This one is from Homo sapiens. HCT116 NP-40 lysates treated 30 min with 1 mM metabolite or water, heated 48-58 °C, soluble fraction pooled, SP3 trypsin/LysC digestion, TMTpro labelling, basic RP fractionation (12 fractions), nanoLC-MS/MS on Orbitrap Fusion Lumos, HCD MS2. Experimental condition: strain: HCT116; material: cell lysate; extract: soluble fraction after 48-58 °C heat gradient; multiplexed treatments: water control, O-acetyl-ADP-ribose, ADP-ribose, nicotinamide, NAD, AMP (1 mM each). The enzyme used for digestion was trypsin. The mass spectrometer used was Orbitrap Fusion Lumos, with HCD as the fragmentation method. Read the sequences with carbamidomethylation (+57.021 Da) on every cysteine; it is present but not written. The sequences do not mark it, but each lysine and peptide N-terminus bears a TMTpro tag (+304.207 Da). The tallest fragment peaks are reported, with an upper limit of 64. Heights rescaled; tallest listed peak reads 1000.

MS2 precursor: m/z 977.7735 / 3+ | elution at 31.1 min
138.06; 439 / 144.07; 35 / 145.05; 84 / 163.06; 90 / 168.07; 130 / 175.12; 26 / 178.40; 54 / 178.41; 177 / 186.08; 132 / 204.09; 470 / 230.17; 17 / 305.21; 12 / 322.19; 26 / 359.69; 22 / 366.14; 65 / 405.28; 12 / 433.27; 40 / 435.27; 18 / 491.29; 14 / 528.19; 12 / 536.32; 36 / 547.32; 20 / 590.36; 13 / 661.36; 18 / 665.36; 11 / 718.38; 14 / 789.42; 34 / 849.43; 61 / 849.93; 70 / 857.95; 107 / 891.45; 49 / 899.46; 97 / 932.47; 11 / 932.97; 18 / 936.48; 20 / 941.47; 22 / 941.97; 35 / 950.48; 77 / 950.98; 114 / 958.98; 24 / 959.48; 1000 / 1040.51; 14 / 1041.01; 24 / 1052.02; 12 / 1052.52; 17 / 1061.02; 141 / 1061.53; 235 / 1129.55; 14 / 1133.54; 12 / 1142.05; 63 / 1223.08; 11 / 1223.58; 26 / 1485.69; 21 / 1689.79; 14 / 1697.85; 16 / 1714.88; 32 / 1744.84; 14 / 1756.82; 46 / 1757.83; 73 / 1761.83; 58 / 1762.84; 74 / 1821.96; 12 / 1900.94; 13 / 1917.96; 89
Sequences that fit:
1) QNNGAFN[Glycan:HexNAc2Hex5]ETLFR: 90%
PTMs: an N-glycan of composition HexNAc2Hex5 on N7 | Calculated monoisotopic mass: 2930.2988 Da | Error: -0.0 ppm | Explained intensity: 69% | Bonds covered: 11 of 11 | Species: Homo sapiens | Precursor neutral mass: 2930.299 Da
Peak labels:
138.06; 439 [ox HexNAc fragment] / 144.07; 35 [ox HexNAc fragment] / 145.05; 84 [n/a] / 163.06; 90 [n/a] / 168.07; 130 [ox HexNAc-2H2O] / 175.12; 26 [y1] / 178.40; 54 [n/a] / 178.41; 177 [n/a] / 186.08; 132 [ox HexNAc-H2O] / 204.09; 470 [ox HexNAc] / 230.17; 17 [n/a] / 305.21; 12 [tag ion] / 322.19; 26 [y2] / 359.69; 22 [n/a] / 366.14; 65 [ox HexHexNAc] / 405.28; 12 [a1] / 433.27; 40 [b1] / 435.27; 18 [y3] / 491.29; 14 [n/a] / 528.19; 12 [ox Hex2HexNAc] / 536.32; 36 [y4] / 547.32; 20 [b2] / 590.36; 13 [n/a] / 661.36; 18 [b3] / 665.36; 11 [y5] / 718.38; 14 [b4] / 789.42; 34 [b5] / 849.43; 61 [n/a] / 849.93; 70 [n/a] / 857.95; 107 [Y0²⁺] / 891.45; 49 [n/a] / 899.46; 97 [n/a] / 932.47; 11 [n/a] / 932.97; 18 [n/a] / 936.48; 20 [b6] / 941.47; 22 [n/a] / 941.97; 35 [n/a] / 950.48; 77 [n/a] / 950.98; 114 [n/a] / 958.98; 24 [n/a] / 959.48; 1000 [Y1²⁺] / 1040.51; 14 [n/a] / 1041.01; 24 [n/a] / 1052.02; 12 [n/a] / 1052.52; 17 [n/a] / 1061.02; 141 [Y2²⁺] / 1061.53; 235 [Y2²⁺ 13C] / 1129.55; 14 [n/a] / 1133.54; 12 [n/a] / 1142.05; 63 [Y3²⁺] / 1223.08; 11 [Y4²⁺] / 1223.58; 26 [Y4²⁺ 13C] / 1485.69; 21 [n/a] / 1689.79; 14 [n/a] / 1697.85; 16 [n/a] / 1714.88; 32 [Y0] / 1744.84; 14 [n/a] / 1756.82; 46 [n/a] / 1757.83; 73 [n/a] / 1761.83; 58 [n/a] / 1762.84; 74 [n/a] / 1821.96; 12 [n/a] / 1900.94; 13 [n/a] / 1917.96; 89 [Y1]